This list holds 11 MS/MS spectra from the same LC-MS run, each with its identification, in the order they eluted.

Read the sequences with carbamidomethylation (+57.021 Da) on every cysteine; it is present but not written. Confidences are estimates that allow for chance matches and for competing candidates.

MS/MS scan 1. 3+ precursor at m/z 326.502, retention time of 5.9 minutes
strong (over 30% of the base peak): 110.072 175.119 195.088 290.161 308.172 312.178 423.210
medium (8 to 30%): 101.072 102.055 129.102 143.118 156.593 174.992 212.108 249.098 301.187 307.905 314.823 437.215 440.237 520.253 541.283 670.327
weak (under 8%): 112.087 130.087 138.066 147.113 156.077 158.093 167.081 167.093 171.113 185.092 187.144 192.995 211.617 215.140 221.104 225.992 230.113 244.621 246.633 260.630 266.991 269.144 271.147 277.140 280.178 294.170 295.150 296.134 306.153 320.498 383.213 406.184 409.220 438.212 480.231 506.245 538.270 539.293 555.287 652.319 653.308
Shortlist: {"HGLETQHR": 0.99}
Calculated mass: 976.4839 Da | Share of listed intensity explained: 76% | Measured neutral mass: 976.484 Da
Identified fragments:
m/z 110.072: Imm-H
m/z 175.119: y1
m/z 312.178: y2
m/z 308.172: b3
m/z 195.088: b2
m/z 423.210: y3-NH3
m/z 290.161: b3-H2O
m/z 437.215: b4
m/z 143.118: int. GL-CO
m/z 102.055: Imm-E
m/z 440.237: y3
m/z 212.108: y3-NH3(2+)
m/z 156.593: y2(2+)
m/z 541.283: y4
m/z 101.072: Imm-Q
m/z 520.253: b5-H2O
m/z 670.327: y5
m/z 409.220: a4
m/z 171.113: int. GL
m/z 320.498: prec-H2O(3+)
m/z 294.170: y2-H2O
m/z 112.087: Imm-R-NH3
m/z 158.093: y1-NH3
m/z 652.319: y5-H2O
m/z 260.630: b5-H2O(2+)
m/z 271.147: y4(2+)
m/z 230.113: int. TQ
m/z 295.150: y2-NH3
m/z 167.093: a2
m/z 280.178: a3

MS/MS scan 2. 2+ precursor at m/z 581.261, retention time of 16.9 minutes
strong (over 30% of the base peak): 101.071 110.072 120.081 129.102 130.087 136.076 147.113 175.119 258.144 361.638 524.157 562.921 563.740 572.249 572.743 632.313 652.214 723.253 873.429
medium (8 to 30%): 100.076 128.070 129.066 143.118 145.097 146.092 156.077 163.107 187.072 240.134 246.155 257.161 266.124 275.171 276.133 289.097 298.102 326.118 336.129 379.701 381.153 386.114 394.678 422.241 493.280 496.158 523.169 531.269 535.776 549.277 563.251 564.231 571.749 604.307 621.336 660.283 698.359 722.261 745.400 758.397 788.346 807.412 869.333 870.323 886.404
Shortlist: {"QCN(deam)HQAFQK": 0.99}
Calculated mass: 1160.5033 Da | Share of listed intensity explained: 60% | Measured neutral mass: 1160.507 Da
Identified fragments:
m/z 129.102: y1-H2O
m/z 572.743: prec-NH3(2+)
m/z 110.072: Imm-H
m/z 147.113: y1
m/z 572.249: prec-H2O(2+)
m/z 723.253: b6-NH3
m/z 130.087: y1-NH3
m/z 524.157: b4-NH3
m/z 258.144: y2-NH3
m/z 101.071: a1
m/z 652.214: b5-NH3
m/z 873.429: y7
m/z 361.638: b6-H2O(2+)
m/z 120.081: Imm-F
m/z 493.280: y4
m/z 386.114: b3-H2O
m/z 257.161: y2-H2O
m/z 758.397: y6
m/z 604.307: y5-NH3
m/z 621.336: y5
m/z 422.241: y3
m/z 289.097: b2
m/z 379.701: y6(2+)
m/z 326.118: b5-H2O(2+)
m/z 381.153: int. N(deam)HQ
m/z 266.124: int. HQ
m/z 870.323: b7-NH3
m/z 523.169: b4-H2O
m/z 722.261: b6-H2O
m/z 869.333: b7-H2O
m/z 275.171: y2
m/z 276.133: int. FQ

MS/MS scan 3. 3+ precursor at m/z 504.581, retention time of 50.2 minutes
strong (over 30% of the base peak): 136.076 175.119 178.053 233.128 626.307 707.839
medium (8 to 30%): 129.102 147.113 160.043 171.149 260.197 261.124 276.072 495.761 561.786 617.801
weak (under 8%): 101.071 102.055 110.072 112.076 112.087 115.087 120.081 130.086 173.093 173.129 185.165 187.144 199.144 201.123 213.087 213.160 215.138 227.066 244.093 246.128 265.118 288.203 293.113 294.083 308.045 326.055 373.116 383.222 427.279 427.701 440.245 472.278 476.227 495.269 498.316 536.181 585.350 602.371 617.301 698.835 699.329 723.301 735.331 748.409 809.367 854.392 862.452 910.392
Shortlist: {"PYEDQNYSALRR": 0.99}
Calculated mass: 1510.7165 Da | Share of listed intensity explained: 57% | Measured neutral mass: 1510.721 Da
Identified fragments:
m/z 707.839: y11(2+)
m/z 626.307: y10(2+)
m/z 233.128: a2
m/z 136.076: Imm-Y
m/z 175.119: y1
m/z 561.786: y9(2+)
m/z 261.124: b2
m/z 495.761: y8-NH3(2+)
m/z 617.801: y10-H2O(2+) iso1
m/z 617.301: y10-H2O(2+)
m/z 585.350: y5-NH3
m/z 265.118: int. YE-CO
m/z 495.269: y8-H2O(2+)
m/z 699.329: y11-NH3(2+)
m/z 293.113: int. YE
m/z 112.087: Imm-R-NH3
m/z 498.316: y4-NH3
m/z 748.409: y6-NH3
m/z 862.452: y7-NH3
m/z 102.055: Imm-E
m/z 698.835: y11-H2O(2+)
m/z 440.245: y7(2+)
m/z 101.071: Imm-Q
m/z 602.371: y5
m/z 244.093: int. DQ
m/z 383.222: y6(2+)
m/z 427.279: y3-NH3

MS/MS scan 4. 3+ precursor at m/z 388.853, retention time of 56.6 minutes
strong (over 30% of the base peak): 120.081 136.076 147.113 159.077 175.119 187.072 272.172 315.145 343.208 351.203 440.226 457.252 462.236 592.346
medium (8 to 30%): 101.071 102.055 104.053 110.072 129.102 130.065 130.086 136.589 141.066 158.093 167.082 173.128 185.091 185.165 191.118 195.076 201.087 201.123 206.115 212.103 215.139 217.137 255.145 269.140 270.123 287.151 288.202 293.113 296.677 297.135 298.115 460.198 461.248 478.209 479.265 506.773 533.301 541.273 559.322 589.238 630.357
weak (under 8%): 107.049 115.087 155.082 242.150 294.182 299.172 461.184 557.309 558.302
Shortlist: {"QWYETNAPR": 0.99}
Calculated mass: 1163.5360 Da | Share of listed intensity explained: 49% | Measured neutral mass: 1163.537 Da
Identified fragments:
m/z 272.172: y2
m/z 136.076: Imm-Y
m/z 175.119: y1
m/z 343.208: y3
m/z 457.252: y4
m/z 440.226: y4-NH3
m/z 315.145: b2
m/z 297.135: b2-H2O
m/z 255.145: y2-NH3
m/z 478.209: b3
m/z 102.055: Imm-E
m/z 287.151: a2
m/z 460.198: b3-H2O
m/z 158.093: y1-NH3
m/z 589.238: b4-H2O
m/z 298.115: b2-NH3
m/z 136.589: y2(2+)
m/z 101.071: a1
m/z 541.273: y5-NH3
m/z 293.113: int. YE
m/z 558.302: y5
m/z 461.184: b3-NH3

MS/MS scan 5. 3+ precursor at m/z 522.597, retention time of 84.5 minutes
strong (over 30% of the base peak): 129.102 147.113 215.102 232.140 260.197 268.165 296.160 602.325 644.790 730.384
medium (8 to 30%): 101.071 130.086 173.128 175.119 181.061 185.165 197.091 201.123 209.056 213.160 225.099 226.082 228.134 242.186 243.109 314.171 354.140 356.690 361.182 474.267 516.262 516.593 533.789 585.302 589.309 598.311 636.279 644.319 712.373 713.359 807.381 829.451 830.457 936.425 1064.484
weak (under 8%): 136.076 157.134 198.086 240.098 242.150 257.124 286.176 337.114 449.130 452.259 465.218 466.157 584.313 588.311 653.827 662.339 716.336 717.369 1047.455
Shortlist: {"QNQEYQRLMDIK": 0.99}
Calculated mass: 1564.7668 Da | Share of listed intensity explained: 43% | Measured neutral mass: 1564.769 Da
Identified fragments:
m/z 260.197: y2
m/z 644.790: b10-H2O(2+)
m/z 147.113: y1
m/z 129.102: y1-H2O
m/z 602.325: y5-NH3
m/z 130.086: y1-NH3
m/z 226.082: b2-NH3
m/z 101.071: a1
m/z 533.789: y8(2+)
m/z 516.593: prec-H2O(3+)
m/z 354.140: b3-NH3
m/z 242.186: y2-H2O
m/z 589.309: y9-H2O(2+)
m/z 243.109: b2
m/z 225.099: b2-H2O
m/z 516.262: int. RLMD
m/z 598.311: y9(2+)
m/z 653.827: y10-NH3(2+)
m/z 452.259: y7(2+)
m/z 136.076: Imm-Y
m/z 662.339: y10(2+)
m/z 465.218: b7-H2O(2+)

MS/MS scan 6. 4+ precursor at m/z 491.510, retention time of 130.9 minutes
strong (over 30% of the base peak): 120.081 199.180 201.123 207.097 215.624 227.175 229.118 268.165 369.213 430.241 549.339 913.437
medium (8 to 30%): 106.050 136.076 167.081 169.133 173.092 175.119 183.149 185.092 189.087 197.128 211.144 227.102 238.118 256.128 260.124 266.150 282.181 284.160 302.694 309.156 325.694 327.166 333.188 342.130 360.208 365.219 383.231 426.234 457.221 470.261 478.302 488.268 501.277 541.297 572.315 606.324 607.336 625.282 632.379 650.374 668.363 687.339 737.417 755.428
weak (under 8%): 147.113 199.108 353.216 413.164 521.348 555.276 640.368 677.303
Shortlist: {"VELPGTAVPSVPEDAAPASR": 0.90}
Calculated mass: 1962.0058 Da | Share of listed intensity explained: 44% | Measured neutral mass: 1962.011 Da
Identified fragments:
m/z 430.241: y4
m/z 369.213: int. LPGT
m/z 215.624: y4(2+)
m/z 913.437: y9
m/z 229.118: b2
m/z 201.123: a2
m/z 268.165: int. LPG
m/z 342.130: int. PED
m/z 668.363: b7
m/z 266.150: int. VPS-H2O
m/z 457.221: y9(2+)
m/z 175.119: y1
m/z 333.188: y3
m/z 572.315: y6
m/z 687.339: y7
m/z 501.277: y5
m/z 327.166: int. PGTA
m/z 426.234: int. PGTAV
m/z 625.282: int. PSVPED
m/z 238.118: int. PGT-H2O
m/z 284.160: int. VPS
m/z 383.231: int. VPSV
m/z 256.128: int. PGT
m/z 413.164: int. PEDA
m/z 640.368: a7

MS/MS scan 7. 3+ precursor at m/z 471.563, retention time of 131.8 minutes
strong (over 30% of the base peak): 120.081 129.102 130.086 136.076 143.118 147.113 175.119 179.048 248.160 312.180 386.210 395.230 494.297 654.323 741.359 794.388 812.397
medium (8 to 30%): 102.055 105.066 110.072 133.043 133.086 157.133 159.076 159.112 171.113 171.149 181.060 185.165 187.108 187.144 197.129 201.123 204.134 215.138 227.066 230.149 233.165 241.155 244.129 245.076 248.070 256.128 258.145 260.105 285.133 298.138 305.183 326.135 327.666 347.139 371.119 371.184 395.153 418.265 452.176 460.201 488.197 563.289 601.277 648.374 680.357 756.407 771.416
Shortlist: {"EDVSGIASCVFTK": 0.99}
Calculated mass: 1411.6653 Da | Share of listed intensity explained: 62% | Measured neutral mass: 1411.667 Da
Identified fragments:
m/z 741.359: y6
m/z 120.081: Imm-F
m/z 147.113: y1
m/z 143.118: int. GI-CO
m/z 812.397: y7
m/z 395.230: y3
m/z 248.160: y2
m/z 129.102: y1-H2O
m/z 494.297: y4
m/z 654.323: y5
m/z 130.086: y1-NH3
m/z 794.388: y7-H2O
m/z 171.113: int. GI
m/z 187.108: int. VS
m/z 230.149: y2-H2O
m/z 326.135: b3-H2O
m/z 258.145: int. SGI
m/z 488.197: b5
m/z 159.076: int. AS
m/z 133.043: Imm-C(cam)
m/z 248.070: int. SC
m/z 347.139: int. SCV
m/z 245.076: b2
m/z 327.666: y5(2+)
m/z 227.066: b2-H2O
m/z 460.201: a5
m/z 159.112: int. VS-CO
m/z 601.277: b6
m/z 244.129: int. VSG
m/z 102.055: a1
m/z 371.184: y6(2+)
m/z 260.105: int. CV

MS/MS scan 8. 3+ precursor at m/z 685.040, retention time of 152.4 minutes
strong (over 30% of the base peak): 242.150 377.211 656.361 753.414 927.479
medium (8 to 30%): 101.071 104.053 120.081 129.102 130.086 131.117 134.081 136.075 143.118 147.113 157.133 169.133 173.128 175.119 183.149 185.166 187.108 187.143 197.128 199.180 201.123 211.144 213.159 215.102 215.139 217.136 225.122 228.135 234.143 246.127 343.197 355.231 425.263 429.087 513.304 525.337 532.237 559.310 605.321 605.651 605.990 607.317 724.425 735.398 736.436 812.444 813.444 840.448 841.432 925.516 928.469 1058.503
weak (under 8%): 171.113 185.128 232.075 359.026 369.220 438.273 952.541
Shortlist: {"LQLAVQTLQMSSPPPVESK": 0.99}
Calculated mass: 2052.0925 Da | Share of listed intensity explained: 58% | Measured neutral mass: 2052.098 Da
Identified fragments:
m/z 753.414: y7
m/z 242.150: b2
m/z 656.361: y6
m/z 377.211: y7(2+)
m/z 927.479: y9
m/z 840.448: y8
m/z 104.053: Imm-M
m/z 101.071: Imm-Q
m/z 147.113: y1
m/z 559.310: y5
m/z 736.436: b7-H2O
m/z 197.128: int. PV
m/z 169.133: int. PV-CO
m/z 215.139: int. TL
m/z 225.122: b2-NH3
m/z 129.102: y1-H2O
m/z 1058.503: y10
m/z 234.143: y2
m/z 355.231: b3
m/z 841.432: y16-NH3(2+)
m/z 187.143: int. TL-CO
m/z 130.086: y1-NH3
m/z 143.118: int. AV-CO
m/z 735.398: y7-H2O
m/z 228.135: int. VQ
m/z 343.197: int. QTL
m/z 525.337: b5
m/z 157.133: int. LA-CO
m/z 171.113: int. AV
m/z 185.128: int. LA

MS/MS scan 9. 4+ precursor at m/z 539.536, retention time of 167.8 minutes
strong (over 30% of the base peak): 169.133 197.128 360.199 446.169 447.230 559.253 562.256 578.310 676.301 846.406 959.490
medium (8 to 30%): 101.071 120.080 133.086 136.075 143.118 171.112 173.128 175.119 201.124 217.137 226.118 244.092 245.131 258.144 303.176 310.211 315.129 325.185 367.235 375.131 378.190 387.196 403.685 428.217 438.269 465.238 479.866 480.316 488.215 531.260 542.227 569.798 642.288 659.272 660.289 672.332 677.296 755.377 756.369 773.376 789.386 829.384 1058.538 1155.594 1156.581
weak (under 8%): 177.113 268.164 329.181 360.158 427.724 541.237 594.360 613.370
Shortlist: {"IMDQAITVGAPVIGLNDSGGAR": 0.99}
Calculated mass: 2154.1103 Da | Share of listed intensity explained: 84% | Measured neutral mass: 2154.115 Da
Identified fragments:
m/z 846.406: y9
m/z 169.133: int. PV-CO
m/z 447.230: y5
m/z 676.301: y7
m/z 197.128: int. PV
m/z 959.490: y10
m/z 360.199: y4
m/z 559.253: b5
m/z 562.256: y6
m/z 578.310: y12(2+)
m/z 446.169: int. MDQA
m/z 173.128: int. TV-CO
m/z 217.137: a2
m/z 755.377: b7-H2O
m/z 310.211: int. PVI
m/z 175.119: y1
m/z 143.118: int. IG-CO
m/z 258.144: int. TVG
m/z 315.129: int. DQA
m/z 367.235: int. PVIG
m/z 325.185: int. VGAP
m/z 201.124: int. TV
m/z 659.272: y7-NH3
m/z 789.386: y8
m/z 829.384: y9-NH3
m/z 244.092: int. DQ
m/z 245.131: b2
m/z 226.118: int. GAP
m/z 672.332: b6
m/z 531.260: a5
m/z 171.112: int. IG
m/z 542.227: b5-NH3
m/z 303.176: y3
m/z 569.798: y12-NH3(2+)
m/z 488.215: b4
m/z 773.376: b7
m/z 375.131: int. MDQ
m/z 101.071: Imm-Q
m/z 480.316: int. PVIGL
m/z 360.158: b3
m/z 268.164: int. APV
m/z 594.360: int. PVIGLN
m/z 541.237: b5-H2O
m/z 329.181: int. TVGA

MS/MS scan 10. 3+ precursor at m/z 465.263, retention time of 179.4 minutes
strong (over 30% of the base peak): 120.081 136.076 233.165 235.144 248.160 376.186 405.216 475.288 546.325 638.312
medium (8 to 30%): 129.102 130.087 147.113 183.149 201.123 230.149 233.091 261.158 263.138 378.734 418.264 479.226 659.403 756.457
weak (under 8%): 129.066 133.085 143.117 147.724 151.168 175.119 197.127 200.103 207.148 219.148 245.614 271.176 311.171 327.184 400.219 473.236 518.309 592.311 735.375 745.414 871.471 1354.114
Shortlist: {"YVFLDPLAGAVTK": 0.99}
Calculated mass: 1392.7653 Da | Share of listed intensity explained: 80% | Measured neutral mass: 1392.767 Da
Identified fragments:
m/z 546.325: y6
m/z 136.076: Imm-Y
m/z 120.081: Imm-F
m/z 248.160: y2
m/z 235.144: a2
m/z 475.288: y5
m/z 376.186: int. FLD
m/z 233.165: int. FL-CO
m/z 638.312: b5
m/z 263.138: b2
m/z 129.102: y1-H2O
m/z 659.403: y7
m/z 756.457: y8
m/z 201.123: y4-NH3(2+)
m/z 418.264: y4
m/z 147.113: y1
m/z 378.734: y8(2+)
m/z 130.087: y1-NH3
m/z 261.158: int. FL
m/z 230.149: y2-H2O
m/z 129.066: int. AG
m/z 473.236: int. FLDP
m/z 735.375: b6
m/z 200.103: int. AGA

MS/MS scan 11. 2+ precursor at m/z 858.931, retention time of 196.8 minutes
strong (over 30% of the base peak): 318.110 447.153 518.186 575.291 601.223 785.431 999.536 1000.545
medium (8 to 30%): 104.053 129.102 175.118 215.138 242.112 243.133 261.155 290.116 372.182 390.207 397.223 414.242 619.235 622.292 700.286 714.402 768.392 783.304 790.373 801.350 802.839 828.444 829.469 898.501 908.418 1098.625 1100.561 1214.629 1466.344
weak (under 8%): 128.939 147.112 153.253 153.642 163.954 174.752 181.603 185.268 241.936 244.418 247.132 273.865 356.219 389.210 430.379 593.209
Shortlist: {"(ac)-SGMEATVTIPIWQNK": 0.90}
Calculated mass: 1715.8553 Da | Share of listed intensity explained: 58% | Measured neutral mass: 1715.847 Da
Identified fragments:
m/z 785.431: y6
m/z 447.153: b4
m/z 318.110: b3
m/z 518.186: b5
m/z 575.291: y4
m/z 601.223: b6-H2O
m/z 700.286: b7-H2O
m/z 801.350: b8-H2O
m/z 898.501: y7
m/z 619.235: b6
m/z 261.155: y2
m/z 104.053: Imm-M
m/z 215.138: int. TI
m/z 1098.625: y9
m/z 768.392: y6-NH3
m/z 397.223: int. PIW
m/z 129.102: y1-H2O
m/z 290.116: a3
m/z 372.182: y3-NH3
m/z 389.210: y3
m/z 147.112: y1

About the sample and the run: Taxonomy: Homo sapiens. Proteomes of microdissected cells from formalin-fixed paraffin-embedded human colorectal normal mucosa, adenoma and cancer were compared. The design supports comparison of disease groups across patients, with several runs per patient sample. Sample details: material: colorectal tissue, microdissected cells (FFPE); clinical group: adenoma. Protease: trypsin. For these spectra the fragmentation method was HCD.